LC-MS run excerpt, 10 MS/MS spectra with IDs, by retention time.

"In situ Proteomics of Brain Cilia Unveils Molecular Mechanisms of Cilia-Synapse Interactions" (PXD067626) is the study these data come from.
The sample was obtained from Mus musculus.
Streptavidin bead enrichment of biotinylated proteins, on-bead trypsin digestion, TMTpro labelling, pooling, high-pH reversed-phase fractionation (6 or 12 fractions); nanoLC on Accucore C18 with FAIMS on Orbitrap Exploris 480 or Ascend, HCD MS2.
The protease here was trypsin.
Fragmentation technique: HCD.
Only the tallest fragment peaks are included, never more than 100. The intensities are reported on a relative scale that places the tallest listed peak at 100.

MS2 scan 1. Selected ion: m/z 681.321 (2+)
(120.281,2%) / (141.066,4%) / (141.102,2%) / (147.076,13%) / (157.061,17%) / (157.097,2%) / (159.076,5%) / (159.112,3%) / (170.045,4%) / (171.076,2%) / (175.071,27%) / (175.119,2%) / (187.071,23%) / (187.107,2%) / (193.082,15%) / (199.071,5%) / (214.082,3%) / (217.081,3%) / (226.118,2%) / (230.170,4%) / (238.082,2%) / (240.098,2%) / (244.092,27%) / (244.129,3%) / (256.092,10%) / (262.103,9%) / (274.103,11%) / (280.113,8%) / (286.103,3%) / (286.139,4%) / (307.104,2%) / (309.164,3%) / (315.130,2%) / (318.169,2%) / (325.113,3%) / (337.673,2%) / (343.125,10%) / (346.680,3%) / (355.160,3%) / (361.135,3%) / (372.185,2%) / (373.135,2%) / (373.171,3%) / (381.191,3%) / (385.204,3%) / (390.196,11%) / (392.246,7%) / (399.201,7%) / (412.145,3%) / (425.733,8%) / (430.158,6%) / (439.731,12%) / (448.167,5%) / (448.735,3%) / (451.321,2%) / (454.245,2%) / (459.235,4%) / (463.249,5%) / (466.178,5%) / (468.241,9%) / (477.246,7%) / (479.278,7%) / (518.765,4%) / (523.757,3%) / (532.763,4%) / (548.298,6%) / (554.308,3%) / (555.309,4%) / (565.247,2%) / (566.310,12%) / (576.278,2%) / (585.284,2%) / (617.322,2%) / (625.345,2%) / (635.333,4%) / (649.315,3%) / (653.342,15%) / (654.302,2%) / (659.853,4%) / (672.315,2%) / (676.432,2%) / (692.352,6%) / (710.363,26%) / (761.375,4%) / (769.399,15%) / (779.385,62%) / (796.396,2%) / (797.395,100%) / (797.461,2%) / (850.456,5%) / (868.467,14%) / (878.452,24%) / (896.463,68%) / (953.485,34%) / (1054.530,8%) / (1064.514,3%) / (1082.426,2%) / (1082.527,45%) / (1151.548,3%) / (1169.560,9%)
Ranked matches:
1. (tmtpro)-SSSSGSVGESSS | 99%
Bonds covered: 10 of 11; Organism: Homo sapiens; Cleavage: one end was not made by the enzyme
Fragment assignments: 157.097 int(VG), 159.076 int(GE-CO), 159.112 int(SV-CO), 175.071 y2-H2O+, 187.071 int(GE), 187.107 int(SV), 193.082 y2+, 199.071 int(ES-H2O), 217.081 int(ES), 226.118 int(GSV-H2O), 244.129 int(GSV), 256.092 int(GES-H2O), 262.103 y3-H2O+, 274.103 int(GES), 280.113 y3+, 286.139 int(VGE), 361.135 int(GESS), 373.171 int(SVGE), 392.246 b1+, 448.167 y5-H2O+, 466.178 y5+, 479.278 b2+, 548.298 b3-H2O+, 565.247 y6+, 566.310 b3+, 625.345 a4+, 635.333 b4-H2O+, 653.342 b4+, 672.315 parent-H2O++, 692.352 b5-H2O+, 710.363 b5+, 769.399 a6+, 779.385 b6-H2O+, 797.395 b6+, 868.467 a7+, 878.452 b7-H2O+, 896.463 b7+, 953.485 b8+, 1054.530 a9+, 1064.514 b9-H2O+, 1082.527 b9+, 1151.548 b10-H2O+, 1169.560 b10+

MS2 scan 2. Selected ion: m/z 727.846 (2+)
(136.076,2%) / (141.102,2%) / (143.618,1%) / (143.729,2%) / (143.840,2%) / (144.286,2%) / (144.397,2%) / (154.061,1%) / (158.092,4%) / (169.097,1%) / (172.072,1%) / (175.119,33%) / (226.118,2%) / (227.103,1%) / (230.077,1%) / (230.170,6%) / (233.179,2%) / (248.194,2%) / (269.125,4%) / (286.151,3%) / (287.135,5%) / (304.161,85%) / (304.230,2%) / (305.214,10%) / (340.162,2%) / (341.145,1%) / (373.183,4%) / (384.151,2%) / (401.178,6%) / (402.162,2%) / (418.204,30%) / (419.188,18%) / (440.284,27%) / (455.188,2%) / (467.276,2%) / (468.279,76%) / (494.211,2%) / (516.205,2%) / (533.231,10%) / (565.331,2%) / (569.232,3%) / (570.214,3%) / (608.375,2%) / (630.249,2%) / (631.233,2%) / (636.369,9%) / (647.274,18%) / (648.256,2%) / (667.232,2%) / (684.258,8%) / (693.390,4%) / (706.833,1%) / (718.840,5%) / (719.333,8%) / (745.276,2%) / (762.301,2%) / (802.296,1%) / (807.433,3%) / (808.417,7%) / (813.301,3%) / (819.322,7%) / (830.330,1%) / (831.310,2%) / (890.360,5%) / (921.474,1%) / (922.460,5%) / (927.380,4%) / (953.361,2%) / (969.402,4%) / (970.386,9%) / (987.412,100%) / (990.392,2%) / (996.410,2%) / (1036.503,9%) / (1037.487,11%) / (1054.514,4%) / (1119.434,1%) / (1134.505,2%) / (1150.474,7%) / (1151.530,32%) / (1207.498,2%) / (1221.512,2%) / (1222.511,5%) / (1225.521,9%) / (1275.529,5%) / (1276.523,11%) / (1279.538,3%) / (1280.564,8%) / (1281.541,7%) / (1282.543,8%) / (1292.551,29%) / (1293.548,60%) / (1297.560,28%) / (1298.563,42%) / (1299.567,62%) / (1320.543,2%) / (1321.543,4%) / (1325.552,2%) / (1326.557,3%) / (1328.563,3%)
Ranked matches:
1. (tmtpro)-YPAGNNDN(deam)ER | 85%
2. (tmtpro)-YPAGN(deam)NDNER | 10%
3. (tmtpro)-YPAGNN(deam)DNER | 5%
Too few site-determining ions to place the modification firmly.
Bonds covered: 9 of 9; Organism: Mus musculus
Fragment assignments, assuming the first: 136.076 Y immonium, 141.102 int(PA-CO), 158.092 y1-NH3+, 169.097 int(PA), 172.072 int(GN), 175.119 y1+, 226.118 int(PAG), 230.077 int(ND), 286.151 y2-H2O+, 287.135 y2-NH3+, 304.161 y2+, 305.214 tag ion, 340.162 int(PAGN), 401.178 y3-H2O+, 402.162 y3-NH3+, 419.188 y3+, 440.284 a1+, 468.279 b1+, 494.211 y9++, 516.205 y4-H2O+, 565.331 b2+, 569.232 int(PAGNND), 608.375 a3+, 630.249 y5-H2O+, 631.233 y5-NH3+, 636.369 b3+, 648.256 y5+, 693.390 b4+, 718.840 parent-H2O++, 719.333 parent-NH3++, 745.276 y6-NH3+, 762.301 y6+, 802.296 y7-NH3+, 807.433 b5+, 819.322 y7+, 890.360 y8+, 921.474 b6+, 969.402 y9-H2O+, 970.386 y9-NH3+, 987.412 y9+, 1036.503 b7+, 1134.505 b8-NH3+, 1151.530 b8+, 1280.564 b9+

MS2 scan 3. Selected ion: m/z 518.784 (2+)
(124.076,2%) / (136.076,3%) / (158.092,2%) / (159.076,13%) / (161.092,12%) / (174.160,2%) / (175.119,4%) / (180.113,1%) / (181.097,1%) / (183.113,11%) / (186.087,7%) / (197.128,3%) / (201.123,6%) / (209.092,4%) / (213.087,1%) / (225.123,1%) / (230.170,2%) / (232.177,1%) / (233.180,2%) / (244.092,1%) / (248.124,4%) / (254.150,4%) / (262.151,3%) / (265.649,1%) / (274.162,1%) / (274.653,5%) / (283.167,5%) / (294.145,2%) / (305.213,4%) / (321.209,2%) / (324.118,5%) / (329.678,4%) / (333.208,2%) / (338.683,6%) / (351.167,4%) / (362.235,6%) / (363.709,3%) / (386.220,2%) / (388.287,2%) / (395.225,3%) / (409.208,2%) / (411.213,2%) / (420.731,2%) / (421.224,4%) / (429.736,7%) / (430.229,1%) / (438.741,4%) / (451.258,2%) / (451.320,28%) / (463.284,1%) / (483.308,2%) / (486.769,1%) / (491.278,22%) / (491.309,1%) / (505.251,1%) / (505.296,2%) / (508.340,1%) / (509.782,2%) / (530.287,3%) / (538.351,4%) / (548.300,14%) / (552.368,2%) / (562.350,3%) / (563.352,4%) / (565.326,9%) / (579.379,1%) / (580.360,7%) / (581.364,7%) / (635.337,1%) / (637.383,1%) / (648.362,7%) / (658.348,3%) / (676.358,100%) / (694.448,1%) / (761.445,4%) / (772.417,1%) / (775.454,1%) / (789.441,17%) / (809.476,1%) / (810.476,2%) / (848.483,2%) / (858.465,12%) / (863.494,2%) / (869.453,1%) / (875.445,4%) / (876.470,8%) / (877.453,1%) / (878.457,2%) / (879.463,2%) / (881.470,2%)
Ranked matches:
1. (tmtpro)-GEGQLSAA | 99%
Bonds covered: 6 of 7; Organism: Mus musculus; Cleavage: one end was not made by the enzyme
Fragment assignments: 158.092 int(GQ-CO), 159.076 int(SA), 161.092 y2+, 183.113 int(LS-H2O), 186.087 int(GQ), 201.123 int(LS), 248.124 y3+, 305.213 tag ion, 362.235 b1+, 463.284 a2+, 491.278 b2+, 509.782 parent-H2O++, 530.287 b3-H2O+, 548.300 b3+, 648.362 a4+, 658.348 b4-H2O+, 676.358 b4+, 761.445 a5+, 772.417 b5-NH3+, 789.441 b5+, 848.483 a6+, 858.465 b6-H2O+, 876.470 b6+

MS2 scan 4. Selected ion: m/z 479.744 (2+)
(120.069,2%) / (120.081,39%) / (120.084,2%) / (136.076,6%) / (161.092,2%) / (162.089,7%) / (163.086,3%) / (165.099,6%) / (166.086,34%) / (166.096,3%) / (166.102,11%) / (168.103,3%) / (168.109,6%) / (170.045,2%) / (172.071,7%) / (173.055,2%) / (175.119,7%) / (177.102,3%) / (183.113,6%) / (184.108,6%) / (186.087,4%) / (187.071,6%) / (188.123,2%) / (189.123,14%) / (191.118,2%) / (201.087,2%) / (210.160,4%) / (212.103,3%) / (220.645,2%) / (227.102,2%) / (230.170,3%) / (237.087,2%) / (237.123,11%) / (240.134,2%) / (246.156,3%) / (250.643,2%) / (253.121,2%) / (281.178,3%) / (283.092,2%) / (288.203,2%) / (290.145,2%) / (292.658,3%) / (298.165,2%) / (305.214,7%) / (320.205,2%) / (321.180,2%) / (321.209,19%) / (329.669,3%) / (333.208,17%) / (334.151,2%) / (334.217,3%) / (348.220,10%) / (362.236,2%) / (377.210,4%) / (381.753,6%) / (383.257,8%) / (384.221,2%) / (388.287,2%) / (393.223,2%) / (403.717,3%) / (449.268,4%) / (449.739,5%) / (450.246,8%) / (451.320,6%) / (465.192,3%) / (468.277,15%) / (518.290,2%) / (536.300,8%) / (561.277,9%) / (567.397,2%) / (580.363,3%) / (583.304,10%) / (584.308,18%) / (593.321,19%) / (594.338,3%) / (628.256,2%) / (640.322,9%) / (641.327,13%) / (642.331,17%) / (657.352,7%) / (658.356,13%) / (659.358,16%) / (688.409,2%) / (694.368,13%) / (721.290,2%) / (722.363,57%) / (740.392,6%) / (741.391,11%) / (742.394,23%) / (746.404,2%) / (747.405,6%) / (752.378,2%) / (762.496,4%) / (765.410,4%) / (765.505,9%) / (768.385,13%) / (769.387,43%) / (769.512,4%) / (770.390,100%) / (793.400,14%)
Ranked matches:
1. (tmtpro)-GSSGEAF | 95%
Bonds covered: 6 of 6; Organism: Homo sapiens; Cleavage: one end was not made by the enzyme
Fragment assignments: 120.081 F immonium, 166.086 y1+, 237.123 y2+, 305.214 tag ion, 362.236 b1+, 449.268 b2+, 518.290 b3-H2O+, 536.300 b3+, 593.321 b4+, 694.368 a5+, 722.363 b5+, 765.410 a6+, 793.400 b6+

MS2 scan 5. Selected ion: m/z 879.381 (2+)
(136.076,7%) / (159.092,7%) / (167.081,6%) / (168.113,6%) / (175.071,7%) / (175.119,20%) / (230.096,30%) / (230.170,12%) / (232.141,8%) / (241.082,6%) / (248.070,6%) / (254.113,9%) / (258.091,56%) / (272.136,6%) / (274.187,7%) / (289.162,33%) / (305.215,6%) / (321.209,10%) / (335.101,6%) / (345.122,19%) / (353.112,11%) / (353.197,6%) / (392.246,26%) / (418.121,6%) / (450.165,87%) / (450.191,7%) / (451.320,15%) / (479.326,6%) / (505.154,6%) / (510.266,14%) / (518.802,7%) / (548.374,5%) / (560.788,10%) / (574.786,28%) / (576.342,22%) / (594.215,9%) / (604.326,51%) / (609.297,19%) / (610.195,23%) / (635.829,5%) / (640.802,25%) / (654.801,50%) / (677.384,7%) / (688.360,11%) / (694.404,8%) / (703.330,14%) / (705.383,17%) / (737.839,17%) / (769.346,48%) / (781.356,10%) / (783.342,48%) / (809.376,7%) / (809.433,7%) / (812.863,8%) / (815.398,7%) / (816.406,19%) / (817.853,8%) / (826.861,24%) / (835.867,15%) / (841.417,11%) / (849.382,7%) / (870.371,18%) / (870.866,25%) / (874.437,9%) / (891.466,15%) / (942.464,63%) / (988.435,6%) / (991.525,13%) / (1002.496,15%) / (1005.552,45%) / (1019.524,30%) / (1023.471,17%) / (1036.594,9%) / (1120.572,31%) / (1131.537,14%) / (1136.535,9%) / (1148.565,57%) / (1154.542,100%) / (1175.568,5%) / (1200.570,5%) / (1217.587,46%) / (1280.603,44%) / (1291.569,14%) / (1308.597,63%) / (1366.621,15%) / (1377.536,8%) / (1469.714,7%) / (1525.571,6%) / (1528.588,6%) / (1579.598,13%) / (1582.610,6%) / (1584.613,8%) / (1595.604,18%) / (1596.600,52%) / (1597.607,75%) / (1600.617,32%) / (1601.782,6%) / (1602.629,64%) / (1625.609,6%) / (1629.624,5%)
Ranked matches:
1. (tmtpro)-RDEWQEC(cam)PC(cam)SS | 99%
Bonds covered: 9 of 10; Organism: Mus musculus; Cleavage: one end was not made by the enzyme
Fragment assignments: 159.092 W immonium, 175.071 y2-H2O+, 305.215 tag ion, 335.101 y3-H2O+, 345.122 int(PC(cam)S), 353.112 y3+, 418.121 int(C(cam)PC(cam)), 450.165 y4+, 505.154 int(C(cam)PC(cam)S), 510.266 b5++, 574.786 b6++, 576.342 b2+, 610.195 y5+, 654.801 b7++, 677.384 a3+, 688.360 b3-NH3+, 703.330 b8++, 705.383 b3+, 783.342 b9++, 817.853 b10-H2O++, 826.861 b10++, 870.371 parent-H2O++, 870.866 parent-NH3++, 874.437 b4-NH3+, 891.466 b4+, 991.525 a5+, 1002.496 b5-NH3+, 1019.524 b5+, 1120.572 a6+, 1131.537 b6-NH3+, 1148.565 b6+, 1280.603 a7+, 1291.569 b7-NH3+, 1308.597 b7+

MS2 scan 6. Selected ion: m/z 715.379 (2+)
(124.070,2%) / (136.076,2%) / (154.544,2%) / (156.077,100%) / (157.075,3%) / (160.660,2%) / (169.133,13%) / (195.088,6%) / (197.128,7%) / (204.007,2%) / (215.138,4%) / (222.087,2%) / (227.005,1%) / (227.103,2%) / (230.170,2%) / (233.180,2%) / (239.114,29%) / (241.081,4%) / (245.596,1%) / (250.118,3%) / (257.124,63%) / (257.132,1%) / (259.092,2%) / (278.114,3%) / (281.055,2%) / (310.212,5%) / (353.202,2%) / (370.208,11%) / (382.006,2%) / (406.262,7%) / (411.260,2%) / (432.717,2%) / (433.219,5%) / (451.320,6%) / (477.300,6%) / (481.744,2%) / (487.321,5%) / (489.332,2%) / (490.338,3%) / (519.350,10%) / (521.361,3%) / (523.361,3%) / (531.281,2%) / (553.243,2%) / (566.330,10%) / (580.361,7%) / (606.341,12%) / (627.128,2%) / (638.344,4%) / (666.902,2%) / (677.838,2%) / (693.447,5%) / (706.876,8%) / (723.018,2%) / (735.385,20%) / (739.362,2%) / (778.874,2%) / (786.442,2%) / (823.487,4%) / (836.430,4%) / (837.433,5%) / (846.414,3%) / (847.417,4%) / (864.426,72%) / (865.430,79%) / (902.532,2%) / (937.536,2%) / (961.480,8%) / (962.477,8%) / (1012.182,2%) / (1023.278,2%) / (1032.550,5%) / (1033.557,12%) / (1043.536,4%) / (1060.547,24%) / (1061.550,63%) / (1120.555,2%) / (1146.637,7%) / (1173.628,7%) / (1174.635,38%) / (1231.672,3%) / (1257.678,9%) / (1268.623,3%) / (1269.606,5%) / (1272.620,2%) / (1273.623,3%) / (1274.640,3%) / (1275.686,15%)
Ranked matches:
1. (tmtpro)-TAEEEPVITH | 99%
Bonds covered: 9 of 9; Cleavage: one end was not made by the enzyme
Fragment assignments: 156.077 y1+, 169.133 int(PV-CO), 197.128 int(PV), 215.138 int(IT), 227.103 int(EP), 239.114 y2-H2O+, 241.081 int(EE-H2O), 257.124 y2+, 259.092 int(EE), 310.212 int(PVI), 370.208 y3+, 406.262 b1+, 411.260 int(PVIT), 477.300 b2+, 566.330 y5+, 606.341 b3+, 735.385 b4+, 836.430 a5+, 846.414 b5-H2O+, 864.426 b5+, 865.430 b5+ iso1, 961.480 b6+, 962.477 b6+ iso1, 1032.550 a7+, 1060.547 b7+, 1173.628 b8+

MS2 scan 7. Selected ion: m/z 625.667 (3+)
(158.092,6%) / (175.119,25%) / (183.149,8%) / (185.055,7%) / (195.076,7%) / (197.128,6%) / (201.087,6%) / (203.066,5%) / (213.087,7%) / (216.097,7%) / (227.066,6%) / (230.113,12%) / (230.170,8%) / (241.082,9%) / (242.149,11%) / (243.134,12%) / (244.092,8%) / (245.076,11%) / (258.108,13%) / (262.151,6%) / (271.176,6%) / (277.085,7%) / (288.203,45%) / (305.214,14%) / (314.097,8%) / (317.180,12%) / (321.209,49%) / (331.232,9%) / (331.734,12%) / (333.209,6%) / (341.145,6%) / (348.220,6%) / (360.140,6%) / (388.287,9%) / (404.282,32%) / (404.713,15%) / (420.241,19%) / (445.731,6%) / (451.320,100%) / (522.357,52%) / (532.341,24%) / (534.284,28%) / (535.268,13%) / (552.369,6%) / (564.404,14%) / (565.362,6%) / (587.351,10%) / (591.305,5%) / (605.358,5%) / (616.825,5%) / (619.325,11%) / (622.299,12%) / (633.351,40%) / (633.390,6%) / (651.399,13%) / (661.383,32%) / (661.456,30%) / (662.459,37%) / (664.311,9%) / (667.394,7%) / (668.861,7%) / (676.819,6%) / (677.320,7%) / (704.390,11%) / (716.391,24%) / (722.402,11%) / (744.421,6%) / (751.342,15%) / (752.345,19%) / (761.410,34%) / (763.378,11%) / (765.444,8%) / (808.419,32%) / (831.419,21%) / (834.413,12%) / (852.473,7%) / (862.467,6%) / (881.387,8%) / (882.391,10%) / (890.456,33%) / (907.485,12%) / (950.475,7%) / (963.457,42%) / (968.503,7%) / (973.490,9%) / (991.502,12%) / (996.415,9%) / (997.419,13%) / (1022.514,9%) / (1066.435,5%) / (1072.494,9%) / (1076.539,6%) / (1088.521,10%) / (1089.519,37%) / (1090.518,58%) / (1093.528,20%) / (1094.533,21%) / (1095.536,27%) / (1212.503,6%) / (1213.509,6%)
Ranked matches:
1. (tmtpro)-VQEM(ox)VDSNEAK(tmtpro) at M+1 | 99%
Bonds covered: 10 of 10; Organism: Mus musculus
Fragment assignments: 305.214 tag ion, 404.282 b1+, 451.320 y1+, 522.357 y2+, 532.341 b2+, 619.325 parent-H2O+++, 633.390 a3+, 651.399 y3+, 661.383 b3+, 744.421 b4-CH4SO+, 765.444 y4+, 808.419 b4+, 852.473 y5+, 890.456 b5-NH3+, 907.485 b5+, 950.475 y6-NH3+, 1022.514 b6+

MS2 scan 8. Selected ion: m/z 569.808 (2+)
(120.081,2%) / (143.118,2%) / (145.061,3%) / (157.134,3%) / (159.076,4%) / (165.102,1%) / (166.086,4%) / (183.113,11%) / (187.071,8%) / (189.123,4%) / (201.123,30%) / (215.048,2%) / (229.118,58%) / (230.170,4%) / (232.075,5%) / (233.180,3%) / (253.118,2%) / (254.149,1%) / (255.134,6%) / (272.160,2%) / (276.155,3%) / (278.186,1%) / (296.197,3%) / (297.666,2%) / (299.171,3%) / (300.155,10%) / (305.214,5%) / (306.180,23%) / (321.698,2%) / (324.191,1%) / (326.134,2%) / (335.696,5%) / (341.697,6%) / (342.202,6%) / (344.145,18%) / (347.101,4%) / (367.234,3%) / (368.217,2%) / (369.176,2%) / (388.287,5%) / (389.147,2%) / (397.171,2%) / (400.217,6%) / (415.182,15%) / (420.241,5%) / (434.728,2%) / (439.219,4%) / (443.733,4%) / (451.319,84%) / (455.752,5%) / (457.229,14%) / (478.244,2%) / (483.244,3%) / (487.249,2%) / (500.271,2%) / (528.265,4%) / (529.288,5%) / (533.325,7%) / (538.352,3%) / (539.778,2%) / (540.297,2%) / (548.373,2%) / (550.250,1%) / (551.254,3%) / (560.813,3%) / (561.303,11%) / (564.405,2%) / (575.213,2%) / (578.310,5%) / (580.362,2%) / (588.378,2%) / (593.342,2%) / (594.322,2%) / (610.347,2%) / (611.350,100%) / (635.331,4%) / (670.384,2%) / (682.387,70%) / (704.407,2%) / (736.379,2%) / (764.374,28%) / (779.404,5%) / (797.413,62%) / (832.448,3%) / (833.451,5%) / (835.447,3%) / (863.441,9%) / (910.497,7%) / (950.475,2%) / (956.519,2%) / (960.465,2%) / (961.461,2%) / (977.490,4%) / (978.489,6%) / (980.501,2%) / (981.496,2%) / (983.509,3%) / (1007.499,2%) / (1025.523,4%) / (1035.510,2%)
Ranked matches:
1. LDLDAC(cam)K(tmtpro) | 99%
Bonds covered: 6 of 6; Organism: Mus musculus
Fragment assignments: 159.076 int(DA-CO), 187.071 int(DA), 201.123 a2+, 229.118 b2+, 232.075 int(AC(cam)), 300.155 int(LDA), 305.214 tag ion, 324.191 b3-H2O+, 342.202 b3+, 344.145 int(DLD), 347.101 int(DAC(cam)), 415.182 int(DLDA), 439.219 b4-H2O+, 451.319 y1+, 455.752 y5++, 457.229 b4+, 500.271 a5+, 528.265 b5+, 593.342 y2-H2O+, 594.322 y2-NH3+, 611.350 y2+, 682.387 y3+, 779.404 y4-H2O+, 797.413 y4+, 910.497 y5+, 1025.523 y6+

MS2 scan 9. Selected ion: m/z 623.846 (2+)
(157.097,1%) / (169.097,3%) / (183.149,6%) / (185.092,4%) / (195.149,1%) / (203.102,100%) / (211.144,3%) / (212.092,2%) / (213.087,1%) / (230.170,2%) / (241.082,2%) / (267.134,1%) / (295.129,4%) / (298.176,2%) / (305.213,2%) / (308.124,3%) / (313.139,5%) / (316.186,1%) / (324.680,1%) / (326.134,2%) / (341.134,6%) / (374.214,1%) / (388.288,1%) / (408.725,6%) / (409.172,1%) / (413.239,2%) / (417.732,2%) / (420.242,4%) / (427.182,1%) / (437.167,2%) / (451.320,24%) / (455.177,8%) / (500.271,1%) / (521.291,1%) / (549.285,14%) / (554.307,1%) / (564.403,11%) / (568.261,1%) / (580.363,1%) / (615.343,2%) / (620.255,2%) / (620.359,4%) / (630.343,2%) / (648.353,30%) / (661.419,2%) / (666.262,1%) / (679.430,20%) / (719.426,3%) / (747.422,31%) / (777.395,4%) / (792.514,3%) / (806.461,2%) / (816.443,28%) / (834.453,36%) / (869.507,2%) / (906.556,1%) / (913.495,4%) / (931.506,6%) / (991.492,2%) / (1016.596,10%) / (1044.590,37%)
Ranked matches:
1. (tmtpro)-DEVVSPLPS | 99%
Bonds covered: 7 of 8; Organism: Mus musculus; Cleavage: one end was not made by the enzyme
Fragment assignments: 183.149 int(PL-CO), 185.092 y2-H2O+, 203.102 y2+, 211.144 int(PL), 298.176 y3-H2O+, 305.213 tag ion, 316.186 y3+, 413.239 y4+, 420.242 b1+, 500.271 y5+, 521.291 a2+, 549.285 b2+, 620.359 a3+, 630.343 b3-H2O+, 648.353 b3+, 719.426 a4+, 747.422 b4+, 806.461 a5+, 816.443 b5-H2O+, 834.453 b5+, 913.495 b6-H2O+, 931.506 b6+, 1016.596 a7+, 1044.590 b7+

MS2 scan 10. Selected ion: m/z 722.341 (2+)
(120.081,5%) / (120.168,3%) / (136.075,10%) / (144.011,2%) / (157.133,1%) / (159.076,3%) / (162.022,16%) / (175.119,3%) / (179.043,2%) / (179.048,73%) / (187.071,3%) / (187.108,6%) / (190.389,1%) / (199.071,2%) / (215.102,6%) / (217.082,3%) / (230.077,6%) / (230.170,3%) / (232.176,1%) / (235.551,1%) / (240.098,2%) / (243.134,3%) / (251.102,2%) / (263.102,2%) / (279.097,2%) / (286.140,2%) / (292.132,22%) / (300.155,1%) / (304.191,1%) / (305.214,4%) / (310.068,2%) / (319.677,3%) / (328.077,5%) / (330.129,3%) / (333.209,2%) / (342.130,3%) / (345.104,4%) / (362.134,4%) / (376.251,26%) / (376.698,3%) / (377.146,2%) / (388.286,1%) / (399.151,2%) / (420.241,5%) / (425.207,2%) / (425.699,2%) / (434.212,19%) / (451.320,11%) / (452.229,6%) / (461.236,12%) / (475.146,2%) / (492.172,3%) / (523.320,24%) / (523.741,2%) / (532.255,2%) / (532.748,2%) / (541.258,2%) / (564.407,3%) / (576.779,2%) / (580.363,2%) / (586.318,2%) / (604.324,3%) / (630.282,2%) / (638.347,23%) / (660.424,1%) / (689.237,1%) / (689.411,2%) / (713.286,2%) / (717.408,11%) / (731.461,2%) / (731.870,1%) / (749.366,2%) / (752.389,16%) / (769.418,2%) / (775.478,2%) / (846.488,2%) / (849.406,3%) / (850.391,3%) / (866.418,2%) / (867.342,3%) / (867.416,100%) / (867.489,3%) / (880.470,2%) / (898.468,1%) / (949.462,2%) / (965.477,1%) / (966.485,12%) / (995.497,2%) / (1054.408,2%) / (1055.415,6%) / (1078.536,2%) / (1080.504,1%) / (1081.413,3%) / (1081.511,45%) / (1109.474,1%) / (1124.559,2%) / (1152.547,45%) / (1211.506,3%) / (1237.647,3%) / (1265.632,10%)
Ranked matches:
1. (tmtpro)-AFDNDVDALC(cam) | 99%
Bonds covered: 9 of 9; Organism: Mus musculus; Cleavage: one end was not made by the enzyme
Fragment assignments: 120.081 F immonium, 159.076 int(DA-CO), 179.048 y1+, 187.071 int(DA), 187.108 int(DV-CO), 215.102 int(DV), 230.077 int(DN), 263.102 int(FD), 286.140 int(VDA), 292.132 y2+, 300.155 int(DAL), 305.214 tag ion, 330.129 int(DVD), 345.104 int(DND), 376.251 b1+, 377.146 int(FDN), 492.172 int(FDND), 523.320 b2+, 638.347 b3+, 752.389 b4+, 849.406 b5-H2O+, 850.391 b5-NH3+, 867.416 b5+, 949.462 b6-NH3+, 966.485 b6+, 1081.511 b7+, 1124.559 a8+, 1152.547 b8+, 1265.632 b9+